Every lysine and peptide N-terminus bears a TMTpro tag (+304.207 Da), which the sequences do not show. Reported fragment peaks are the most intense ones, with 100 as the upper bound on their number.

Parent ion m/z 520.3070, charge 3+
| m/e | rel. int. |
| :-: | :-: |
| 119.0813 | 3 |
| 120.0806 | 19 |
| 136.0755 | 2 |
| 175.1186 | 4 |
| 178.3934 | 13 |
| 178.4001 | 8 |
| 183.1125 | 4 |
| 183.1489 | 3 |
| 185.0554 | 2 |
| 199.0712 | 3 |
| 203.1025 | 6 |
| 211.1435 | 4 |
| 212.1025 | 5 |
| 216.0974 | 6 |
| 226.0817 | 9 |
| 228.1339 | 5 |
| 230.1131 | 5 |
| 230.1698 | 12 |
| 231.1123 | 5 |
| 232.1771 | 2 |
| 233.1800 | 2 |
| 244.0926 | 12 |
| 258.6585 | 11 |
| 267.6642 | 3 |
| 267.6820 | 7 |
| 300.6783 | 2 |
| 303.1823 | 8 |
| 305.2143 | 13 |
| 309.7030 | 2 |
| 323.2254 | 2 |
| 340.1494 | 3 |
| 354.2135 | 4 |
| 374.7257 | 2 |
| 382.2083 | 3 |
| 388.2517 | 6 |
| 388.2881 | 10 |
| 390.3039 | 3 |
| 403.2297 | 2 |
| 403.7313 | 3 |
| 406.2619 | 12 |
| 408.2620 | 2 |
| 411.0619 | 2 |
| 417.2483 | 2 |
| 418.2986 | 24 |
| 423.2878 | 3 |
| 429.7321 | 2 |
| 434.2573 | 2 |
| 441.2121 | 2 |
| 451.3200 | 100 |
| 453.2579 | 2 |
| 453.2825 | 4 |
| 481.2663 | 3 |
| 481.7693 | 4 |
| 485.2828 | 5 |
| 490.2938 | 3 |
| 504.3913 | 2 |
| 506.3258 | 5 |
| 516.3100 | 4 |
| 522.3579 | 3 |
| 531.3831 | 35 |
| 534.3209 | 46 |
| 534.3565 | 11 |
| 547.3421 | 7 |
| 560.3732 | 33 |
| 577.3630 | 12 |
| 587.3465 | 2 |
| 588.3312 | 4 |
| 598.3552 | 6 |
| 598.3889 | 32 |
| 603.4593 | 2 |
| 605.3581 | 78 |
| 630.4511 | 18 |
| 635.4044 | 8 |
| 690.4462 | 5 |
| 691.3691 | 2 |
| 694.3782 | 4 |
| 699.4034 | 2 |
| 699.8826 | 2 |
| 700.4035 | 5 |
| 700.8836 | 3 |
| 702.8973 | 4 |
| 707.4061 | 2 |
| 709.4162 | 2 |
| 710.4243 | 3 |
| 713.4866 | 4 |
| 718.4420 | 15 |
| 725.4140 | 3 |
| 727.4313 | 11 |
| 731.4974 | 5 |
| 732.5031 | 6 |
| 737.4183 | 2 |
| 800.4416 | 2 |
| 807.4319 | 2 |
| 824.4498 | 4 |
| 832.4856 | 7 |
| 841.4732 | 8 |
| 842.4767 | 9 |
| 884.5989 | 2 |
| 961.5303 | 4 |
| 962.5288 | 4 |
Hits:
1. TQALNEFK [confident]
Modifications: only the fixed ones; Precursor mass error: -1.3 ppm; Bonds covered: 7 of 7; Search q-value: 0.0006
Peak assignments: 451.32 -> y1, 605.36 -> b3, 534.32 -> b2, 598.39 -> y2, 120.08 -> immonium F, 718.44 -> b4, 305.21 -> intact tag, 406.26 -> b1, 244.09 -> int(NE), 577.36 -> a3, 727.43 -> y3, 842.48 -> y4 iso1, 226.08 -> int(NE-H2O), 841.47 -> y4, 832.49 -> b5, 216.10 -> int(NE-CO), 228.13 -> int(LN), 690.45 -> a4, 506.33 -> a2, 588.33 -> b3-NH3, 962.53 -> b6 iso1, 961.53 -> b6, 824.45 -> y4-NH3, 516.31 -> b2-H2O, 709.42 -> y3-H2O, 587.35 -> b3-H2O

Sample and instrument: This sample is of Saccharomyces cerevisiae origin. Cells harvested by centrifugation, rinsed with 20% TCA, digested, TMT-labelled and multiplexed; proteome and phosphopeptide-enriched fractions analysed on Orbitrap Fusion Lumos and Orbitrap Eclipse. Sample details: strain: W303; material: cells; genotype: wild type; medium: YEPD (yeast extract, peptone, glucose); method: TMT isobaric labelling. Peptides were produced with trypsin as the protease. MS2 fragmentation method: HCD.